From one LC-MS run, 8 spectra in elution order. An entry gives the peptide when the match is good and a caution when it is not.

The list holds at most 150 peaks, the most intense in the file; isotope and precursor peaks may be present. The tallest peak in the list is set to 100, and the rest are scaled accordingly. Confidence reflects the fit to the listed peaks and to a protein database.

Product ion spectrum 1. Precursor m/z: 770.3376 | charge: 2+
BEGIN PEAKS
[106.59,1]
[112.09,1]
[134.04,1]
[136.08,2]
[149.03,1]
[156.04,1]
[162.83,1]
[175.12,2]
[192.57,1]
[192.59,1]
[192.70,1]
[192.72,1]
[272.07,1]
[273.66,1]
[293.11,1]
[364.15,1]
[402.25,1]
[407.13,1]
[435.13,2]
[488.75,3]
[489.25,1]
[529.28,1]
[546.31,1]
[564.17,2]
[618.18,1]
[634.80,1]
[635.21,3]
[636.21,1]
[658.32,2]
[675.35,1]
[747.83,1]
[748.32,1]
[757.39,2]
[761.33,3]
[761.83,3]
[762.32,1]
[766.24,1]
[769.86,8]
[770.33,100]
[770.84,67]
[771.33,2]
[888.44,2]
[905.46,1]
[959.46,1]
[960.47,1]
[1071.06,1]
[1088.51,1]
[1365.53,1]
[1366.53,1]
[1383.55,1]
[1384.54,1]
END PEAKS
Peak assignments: 175.12 [y1 +R]; 546.31 [y4 +TNR]; 675.35 [y5 +E]; 905.46 [y7 +MV]; 488.75 [y8++ +A]; 634.80 [y10++ +YE]; 272.07 [b2 +C(+57.02)Q(-17.03)]; 435.13 [b3 +Y]; 564.17 [b4 +E]; 635.21 [b5 +A]; 766.24 [b6 +M]; 1365.53 [b11]; 529.28 [y4-NH3]; 658.32 [y5-NH3]; 757.39 [y6-NH3]; 888.44 [y7-NH3]; 959.46 [y8-NH3]; 1088.51 [y9-NH3]; 618.18 [b5-NH3]; 407.13 [a3]; 761.33 [precursor-H2O++]; 770.33 [precursor++]; 293.11 [internal YE]; 364.15 [internal YEA]; 112.09 [imm R-NH3]; 136.08 [imm Y]; 636.21 [b5 isotope]; 770.84 [precursor++ isotope]; 960.47 [y8-NH3 isotope]; 1366.53 [b11 isotope]
Best match: C(+57.02)Q(-17.03)YEAMVETNRR
Estimated confidence: favoured, 75%
Also possible: none
Precursor neutral mass: 1538.661 Da

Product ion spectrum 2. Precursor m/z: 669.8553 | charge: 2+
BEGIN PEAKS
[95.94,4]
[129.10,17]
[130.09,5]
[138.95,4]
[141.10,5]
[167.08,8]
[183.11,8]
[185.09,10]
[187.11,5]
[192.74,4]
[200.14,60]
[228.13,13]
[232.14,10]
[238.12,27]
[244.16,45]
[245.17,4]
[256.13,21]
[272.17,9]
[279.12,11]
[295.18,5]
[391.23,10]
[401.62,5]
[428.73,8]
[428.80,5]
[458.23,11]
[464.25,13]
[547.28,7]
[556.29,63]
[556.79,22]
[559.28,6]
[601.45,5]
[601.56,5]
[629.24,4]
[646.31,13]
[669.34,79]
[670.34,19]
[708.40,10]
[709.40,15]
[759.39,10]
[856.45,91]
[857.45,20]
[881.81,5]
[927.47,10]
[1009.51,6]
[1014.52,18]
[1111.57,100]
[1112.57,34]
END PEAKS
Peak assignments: 232.14 [y2 +GR]; 458.23 [y4 +PE]; 559.28 [y5 +T]; 646.31 [y6 +S]; 759.39 [y7 +L]; 856.45 [y8 +P]; 428.73 [y8++]; 464.25 [y9++ +A]; 1014.52 [y10 +S]; 1111.57 [y11 +P]; 556.29 [y11++]; 228.13 [b2 +NI]; 547.28 [y11-H2O++]; 200.14 [a2]; 167.08 [internal PS-H2O]; 185.09 [internal PS]; 238.12 [internal PSA-H2O]; 256.13 [internal PSA]; 556.79 [y11++ isotope]; 857.45 [y8 isotope]; 1112.57 [y11 isotope]
Best match: NIPSAPLSTPEGR
Estimated confidence: secure, 99%
Also possible: none
Precursor error: +1.6 ppm | Intensity explained: 65% | Precursor neutral mass: 1337.696 Da

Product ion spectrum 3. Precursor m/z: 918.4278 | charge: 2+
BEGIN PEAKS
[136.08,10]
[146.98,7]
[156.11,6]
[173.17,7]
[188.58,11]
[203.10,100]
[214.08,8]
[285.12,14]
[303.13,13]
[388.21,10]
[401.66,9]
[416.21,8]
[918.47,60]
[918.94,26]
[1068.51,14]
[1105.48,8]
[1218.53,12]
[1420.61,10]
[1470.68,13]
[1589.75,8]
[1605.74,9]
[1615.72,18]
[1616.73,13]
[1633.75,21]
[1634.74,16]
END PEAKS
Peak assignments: 203.10 [y2 +PS]; 1105.48 [y9]; 1420.61 [y12 +DSI]; 303.13 [b4]; 416.21 [b5 +I]; 1068.51 [b11]; 1470.68 [b14 +WDT]; 1633.75 [b15 +Y]; 214.08 [b3-H2O]; 285.12 [b4-H2O]; 1615.72 [b15-H2O]; 388.21 [a5]; 1605.74 [a15]; 136.08 [imm Y]; 1616.73 [b15-H2O isotope]; 1634.74 [b15 isotope]
Best match: SGSAIDSISLHWDTYPS
Estimated confidence: probable, 90%
Also possible: none
Precursor error: +2.0 ppm | Intensity explained: 66% | Precursor neutral mass: 1834.841 Da

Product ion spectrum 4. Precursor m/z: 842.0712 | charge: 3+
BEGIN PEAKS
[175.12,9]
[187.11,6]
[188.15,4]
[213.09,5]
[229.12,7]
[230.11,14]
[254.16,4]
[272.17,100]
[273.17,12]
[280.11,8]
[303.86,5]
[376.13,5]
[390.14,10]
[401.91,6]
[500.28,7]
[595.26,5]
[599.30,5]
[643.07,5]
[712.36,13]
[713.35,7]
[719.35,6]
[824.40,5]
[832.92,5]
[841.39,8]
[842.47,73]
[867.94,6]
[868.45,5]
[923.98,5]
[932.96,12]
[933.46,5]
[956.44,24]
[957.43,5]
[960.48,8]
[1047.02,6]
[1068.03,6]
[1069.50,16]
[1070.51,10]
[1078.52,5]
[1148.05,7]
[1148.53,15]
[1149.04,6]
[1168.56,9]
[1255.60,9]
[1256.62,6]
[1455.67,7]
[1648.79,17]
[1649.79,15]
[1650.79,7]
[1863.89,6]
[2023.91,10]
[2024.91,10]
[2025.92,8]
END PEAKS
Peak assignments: -
Best match: unassigned
Precursor neutral mass: 2523.192 Da

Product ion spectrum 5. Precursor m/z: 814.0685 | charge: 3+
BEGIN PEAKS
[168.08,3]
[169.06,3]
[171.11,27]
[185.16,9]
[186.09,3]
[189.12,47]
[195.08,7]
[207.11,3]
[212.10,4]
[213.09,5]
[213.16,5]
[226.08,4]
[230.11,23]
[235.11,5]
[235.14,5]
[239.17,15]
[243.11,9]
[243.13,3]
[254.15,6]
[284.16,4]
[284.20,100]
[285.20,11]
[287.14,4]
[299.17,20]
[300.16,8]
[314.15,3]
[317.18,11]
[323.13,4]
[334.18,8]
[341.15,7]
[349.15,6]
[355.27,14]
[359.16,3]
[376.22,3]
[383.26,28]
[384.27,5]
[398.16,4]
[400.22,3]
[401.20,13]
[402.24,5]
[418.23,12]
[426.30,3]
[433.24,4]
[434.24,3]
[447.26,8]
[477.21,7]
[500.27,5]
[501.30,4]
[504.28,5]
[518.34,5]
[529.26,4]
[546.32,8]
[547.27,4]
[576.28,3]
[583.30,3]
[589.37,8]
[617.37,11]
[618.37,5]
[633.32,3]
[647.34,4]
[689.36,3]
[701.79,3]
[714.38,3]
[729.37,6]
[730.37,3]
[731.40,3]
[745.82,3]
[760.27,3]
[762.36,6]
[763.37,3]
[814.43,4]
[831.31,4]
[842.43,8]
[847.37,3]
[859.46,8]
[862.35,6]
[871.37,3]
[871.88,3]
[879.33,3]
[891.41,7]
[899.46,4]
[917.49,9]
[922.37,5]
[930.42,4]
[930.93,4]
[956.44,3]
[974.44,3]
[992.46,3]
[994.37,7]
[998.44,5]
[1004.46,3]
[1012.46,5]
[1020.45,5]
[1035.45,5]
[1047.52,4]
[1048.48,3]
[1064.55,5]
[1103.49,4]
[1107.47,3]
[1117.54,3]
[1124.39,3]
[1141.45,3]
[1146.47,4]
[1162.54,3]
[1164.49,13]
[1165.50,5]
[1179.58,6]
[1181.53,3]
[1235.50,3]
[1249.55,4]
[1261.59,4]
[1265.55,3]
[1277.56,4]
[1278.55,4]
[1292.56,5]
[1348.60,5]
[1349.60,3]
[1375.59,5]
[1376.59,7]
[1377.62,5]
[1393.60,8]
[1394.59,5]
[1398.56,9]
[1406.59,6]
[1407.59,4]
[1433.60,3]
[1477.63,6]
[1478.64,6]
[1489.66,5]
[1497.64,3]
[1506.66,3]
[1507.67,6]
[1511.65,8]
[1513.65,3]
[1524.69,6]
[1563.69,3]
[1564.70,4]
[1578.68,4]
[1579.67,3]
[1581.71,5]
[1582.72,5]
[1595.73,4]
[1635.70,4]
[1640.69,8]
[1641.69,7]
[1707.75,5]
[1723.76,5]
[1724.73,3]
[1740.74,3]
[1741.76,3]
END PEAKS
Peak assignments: 189.12 [y2 +GI]; 317.18 [y3 +Q]; 418.23 [y4 +T]; 547.27 [y5 +E]; 917.49 [y8 +KEL]; 1064.55 [y9 +F]; 1179.58 [y10 +D]; 1524.69 [y13 +SEE]; 1581.71 [y14 +G]; 171.11 [b2 +GL]; 284.20 [b3 +L]; 383.26 [b4 +V]; 546.32 [b5 +Y]; 617.37 [b6 +A]; 731.40 [b7 +N]; 859.46 [b8 +Q]; 1261.59 [b12]; 299.17 [y3-H2O]; 300.16 [y3-NH3]; 400.22 [y4-H2O]; 401.20 [y4-NH3]; 529.26 [y5-H2O]; 1047.52 [y9-NH3]; 1162.54 [y10-NH3]; 1507.67 [y13-NH3]; 1563.69 [y14-H2O]; 1564.70 [y14-NH3]; 1020.45 [y18-H2O++]; 714.38 [b7-NH3]; 842.43 [b8-NH3]; 899.46 [b9-NH3]; 1506.66 [b14-NH3]; 1117.54 [b20-H2O++]; 589.37 [a6]; 185.16 [internal LV-CO]; 186.09 [internal AN]; 207.11 [internal YA-CO]; 212.10 [internal TQ-H2O]; 213.16 [internal LV]; 230.11 [internal TQ]; 235.11 [internal YA]; 243.11 [internal NQ]; 243.13 [internal EL]; 314.15 [internal ANQ]; 334.18 [internal VYA]; 341.15 [internal ETQ-H2O]; 349.15 [internal YAN]; 359.16 [internal ETQ]; 376.22 [internal LVY]; 447.26 [internal LVYA]; 500.27 [internal KELE]; 285.20 [b3 isotope]; 384.27 [b4 isotope]; 618.37 [b6 isotope]; 1582.72 [y14 isotope]
Best match: GLLVYANQGSEEDFKELETQGI
Estimated confidence: secure, 99%
Also possible: none
Precursor error: +1.3 ppm | Intensity explained: 54% | Precursor neutral mass: 2439.184 Da

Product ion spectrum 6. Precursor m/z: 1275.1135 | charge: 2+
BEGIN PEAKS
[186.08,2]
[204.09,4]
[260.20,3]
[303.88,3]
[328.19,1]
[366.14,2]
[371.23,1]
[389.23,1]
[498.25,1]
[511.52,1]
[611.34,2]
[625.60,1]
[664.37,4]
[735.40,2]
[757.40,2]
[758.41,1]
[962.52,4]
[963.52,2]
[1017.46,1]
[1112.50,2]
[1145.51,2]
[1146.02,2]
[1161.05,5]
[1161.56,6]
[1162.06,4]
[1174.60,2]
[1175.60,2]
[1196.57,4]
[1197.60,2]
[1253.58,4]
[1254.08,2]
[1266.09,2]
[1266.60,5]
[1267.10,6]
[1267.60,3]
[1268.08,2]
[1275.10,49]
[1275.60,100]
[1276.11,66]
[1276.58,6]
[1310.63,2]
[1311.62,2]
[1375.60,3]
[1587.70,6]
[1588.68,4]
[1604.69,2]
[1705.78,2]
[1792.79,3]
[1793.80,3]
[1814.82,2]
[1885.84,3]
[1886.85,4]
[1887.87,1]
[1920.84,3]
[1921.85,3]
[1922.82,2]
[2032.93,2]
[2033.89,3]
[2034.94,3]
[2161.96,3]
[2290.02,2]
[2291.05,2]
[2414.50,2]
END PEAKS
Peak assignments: -
Best match: not identified
Precursor neutral mass: 2548.212 Da

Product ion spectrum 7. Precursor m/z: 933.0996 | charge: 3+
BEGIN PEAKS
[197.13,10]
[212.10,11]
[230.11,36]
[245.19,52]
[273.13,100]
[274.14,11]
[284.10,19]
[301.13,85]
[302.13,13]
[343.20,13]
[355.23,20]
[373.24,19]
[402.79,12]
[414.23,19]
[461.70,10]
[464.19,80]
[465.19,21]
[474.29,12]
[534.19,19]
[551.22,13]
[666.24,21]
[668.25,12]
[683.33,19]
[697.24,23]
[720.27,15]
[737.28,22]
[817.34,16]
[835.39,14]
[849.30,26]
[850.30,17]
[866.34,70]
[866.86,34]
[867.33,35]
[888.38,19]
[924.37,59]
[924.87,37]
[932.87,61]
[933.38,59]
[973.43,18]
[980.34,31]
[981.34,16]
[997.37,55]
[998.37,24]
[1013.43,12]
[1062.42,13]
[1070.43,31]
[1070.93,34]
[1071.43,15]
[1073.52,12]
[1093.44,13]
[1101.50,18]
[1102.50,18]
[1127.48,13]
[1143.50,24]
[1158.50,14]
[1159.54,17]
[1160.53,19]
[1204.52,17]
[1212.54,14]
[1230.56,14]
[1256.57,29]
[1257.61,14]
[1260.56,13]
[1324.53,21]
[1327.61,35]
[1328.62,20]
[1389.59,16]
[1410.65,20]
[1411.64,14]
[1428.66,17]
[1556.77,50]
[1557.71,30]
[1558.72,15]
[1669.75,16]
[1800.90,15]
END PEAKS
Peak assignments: 245.19 [y2 +LI]; 373.24 [y3 +Q]; 474.29 [y4 +T]; 1800.90 [y17]; 301.13 [b2 +NW]; 464.19 [b3 +Y]; 551.22 [b4 +S]; 666.24 [b5 +D]; 737.28 [b6 +A]; 866.34 [b7 +E]; 997.37 [b8 +M]; 1070.43 [b19++]; 355.23 [y3-H2O]; 284.10 [b2-NH3]; 534.19 [b4-NH3]; 720.27 [b6-NH3]; 849.30 [b7-NH3]; 980.34 [b8-NH3]; 1204.52 [b22-NH3++]; 273.13 [a2]; 212.10 [internal TQ-H2O]; 230.11 [internal TQ]; 343.20 [internal TQL]; 414.23 [internal IATQ]; 274.14 [a2 isotope]; 302.13 [b2 isotope]; 465.19 [b3 isotope]; 850.30 [b7-NH3 isotope]; 981.34 [b8-NH3 isotope]; 998.37 [b8 isotope]; 1070.93 [b19++ isotope]; 1071.43 [b19++ 2nd isotope]
Best match: NWYSDAEMPASALQDGC(+57.02)KDIATQLI
Estimated confidence: probable, 90%
Also possible: none
Precursor error: +1.2 ppm | Intensity explained: 50% | Precursor neutral mass: 2796.277 Da

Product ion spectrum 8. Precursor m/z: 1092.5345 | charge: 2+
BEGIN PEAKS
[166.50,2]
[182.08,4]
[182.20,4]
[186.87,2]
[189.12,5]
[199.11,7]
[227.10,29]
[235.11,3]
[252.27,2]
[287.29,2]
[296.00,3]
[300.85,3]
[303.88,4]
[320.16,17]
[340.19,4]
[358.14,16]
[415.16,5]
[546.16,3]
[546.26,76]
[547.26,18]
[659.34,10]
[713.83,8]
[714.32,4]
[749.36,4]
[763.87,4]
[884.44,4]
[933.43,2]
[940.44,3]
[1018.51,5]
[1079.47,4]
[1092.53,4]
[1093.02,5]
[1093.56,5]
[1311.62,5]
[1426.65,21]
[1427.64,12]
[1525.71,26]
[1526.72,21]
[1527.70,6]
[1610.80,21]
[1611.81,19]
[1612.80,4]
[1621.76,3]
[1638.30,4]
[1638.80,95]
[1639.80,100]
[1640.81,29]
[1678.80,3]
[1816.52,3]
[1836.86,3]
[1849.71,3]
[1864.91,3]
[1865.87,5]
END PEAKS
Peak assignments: 189.12 [y2 +GI]; 320.16 [y3 +M]; 546.26 [y5 +PE]; 659.34 [y6 +L]; 1678.80 [y14]; 1836.86 [y16 +AS]; 235.11 [b2 +FS]; 940.44 [b8]; 1311.62 [b11 +LEE]; 1426.65 [b12 +D]; 713.83 [b12++]; 1525.71 [b13 +V]; 1638.80 [b14 +L]; 1621.76 [b14-NH3]; 1610.80 [a14]; 1092.53 [precursor++]; 199.11 [internal PE-CO]; 227.10 [internal PE]; 340.19 [internal LPE]; 358.14 [internal PEM]; 415.16 [internal PEMG]; 547.26 [y5 isotope]; 714.32 [b12++ isotope]; 1427.64 [b12 isotope]; 1526.72 [b13 isotope]; 1611.81 [a14 isotope]; 1639.80 [b14 isotope]; 1640.81 [b14 2nd isotope]
Best match: FSIASDYRLEEDVLPEMGI
Estimated confidence: secure, 99%
Also possible: none
Precursor error: +4.0 ppm | Intensity explained: 86% | Precursor neutral mass: 2183.054 Da

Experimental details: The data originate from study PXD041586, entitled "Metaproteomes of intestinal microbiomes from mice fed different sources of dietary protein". Sample details: strain: C57BL/6J; material: feces; treatment: 20% casein protein diet. The protein sample was treated with trypsin for digestion. Precursors were fragmented using HCD; instrument: Q Exactive HF.